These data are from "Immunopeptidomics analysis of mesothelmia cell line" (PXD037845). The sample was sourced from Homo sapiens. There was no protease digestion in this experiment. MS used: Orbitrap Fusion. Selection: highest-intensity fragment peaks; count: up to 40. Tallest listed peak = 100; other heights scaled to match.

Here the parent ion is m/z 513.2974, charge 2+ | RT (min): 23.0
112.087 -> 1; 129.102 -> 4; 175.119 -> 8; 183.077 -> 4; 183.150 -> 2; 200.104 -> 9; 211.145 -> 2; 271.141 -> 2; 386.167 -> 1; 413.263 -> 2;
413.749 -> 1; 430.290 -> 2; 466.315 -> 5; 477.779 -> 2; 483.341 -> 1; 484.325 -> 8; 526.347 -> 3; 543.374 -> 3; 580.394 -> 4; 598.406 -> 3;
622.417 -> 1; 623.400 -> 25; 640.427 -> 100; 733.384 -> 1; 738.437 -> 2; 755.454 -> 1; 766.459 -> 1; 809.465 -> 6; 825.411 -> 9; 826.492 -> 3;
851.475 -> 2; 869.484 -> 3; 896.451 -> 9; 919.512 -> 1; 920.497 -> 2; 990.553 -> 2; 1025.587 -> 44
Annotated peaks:
- 175.119: y1
- 430.290: y3
- 543.374: y4
- 640.427: y5
- 755.454: y6
- 826.492: y7
- 413.749: y7^2+
- 477.779: y8^2+
- 200.104: b2
- 271.141: b3
- 386.167: b4
- 851.475: b8
- 413.263: y3-17
- 526.347: y4-17
- 623.400: y5-17
- 809.465: y7-17
- 183.077: b2-17
- 1025.587: prec
- 183.150: PL-28 internal
- 211.145: PL internal
- 466.315: PLVR internal
- 112.087: imm. R-17
Top candidate: AQADPLVRR
Confidence: near certain, 99%
Theoretical neutral mass: 1024.5778 Da; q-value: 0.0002; Species: Homo sapiens